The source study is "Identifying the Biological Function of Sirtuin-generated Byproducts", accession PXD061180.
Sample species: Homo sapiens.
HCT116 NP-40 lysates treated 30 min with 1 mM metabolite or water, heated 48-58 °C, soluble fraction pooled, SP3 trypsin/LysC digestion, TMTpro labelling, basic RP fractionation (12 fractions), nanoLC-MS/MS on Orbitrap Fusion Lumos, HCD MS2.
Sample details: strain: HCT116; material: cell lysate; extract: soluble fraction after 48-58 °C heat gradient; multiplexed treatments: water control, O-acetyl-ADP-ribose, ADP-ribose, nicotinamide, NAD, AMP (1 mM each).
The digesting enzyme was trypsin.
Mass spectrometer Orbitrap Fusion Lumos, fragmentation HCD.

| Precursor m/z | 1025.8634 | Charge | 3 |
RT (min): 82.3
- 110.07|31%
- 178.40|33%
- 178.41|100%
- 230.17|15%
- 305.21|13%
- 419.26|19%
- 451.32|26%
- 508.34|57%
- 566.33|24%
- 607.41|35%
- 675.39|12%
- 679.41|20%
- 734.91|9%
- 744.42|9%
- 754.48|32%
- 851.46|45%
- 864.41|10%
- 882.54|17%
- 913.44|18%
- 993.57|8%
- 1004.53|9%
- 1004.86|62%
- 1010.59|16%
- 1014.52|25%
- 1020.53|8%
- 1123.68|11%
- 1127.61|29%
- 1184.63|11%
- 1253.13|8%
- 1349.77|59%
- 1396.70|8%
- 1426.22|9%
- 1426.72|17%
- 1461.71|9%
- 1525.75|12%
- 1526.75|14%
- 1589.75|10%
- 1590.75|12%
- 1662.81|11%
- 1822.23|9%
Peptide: (tmtpro)-NFIGDYIGM(ox)EEHPELQQFVGK(tmtpro)
Assignment confidence: confident
Runners-up: none found
Chemical formula: C127[13C]14H213N29[15N]4O41S | Monoisotopic mass: 3074.5669 Da | Precursor mass error: +0.5 ppm | Share of listed intensity explained: 65% | Cleavages seen: 16 of 20 | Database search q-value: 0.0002 | From protein: Unconventional myosin-Ie (MYO1E, Q12965) | Residues: 740-760 | Species: Homo sapiens | Neutral mass: 3074.568 Da
Annotation:
m/z 110.07: imm H
m/z 305.21: intact tag
m/z 419.26: b1
m/z 451.32: y1
m/z 508.34: y2
m/z 566.33: b2
m/z 607.41: y3
m/z 675.39: y9 2+
m/z 679.41: b3
m/z 734.91: y10-H2O 2+
m/z 754.48: y4
m/z 851.46: b5
m/z 882.54: y5
m/z 993.57: y6-NH3
m/z 1004.53: prec-CH4SO 3+
m/z 1010.59: y6
m/z 1014.52: b6
m/z 1123.68: y7
m/z 1127.61: b7
m/z 1184.63: b8
m/z 1349.77: y9
m/z 1396.70: b10-CH4SO
m/z 1525.75: b11-CH4SO
m/z 1526.75: b11-CH4SO iso1
m/z 1589.75: b11
m/z 1590.75: b11 iso1
m/z 1662.81: b12-CH4SO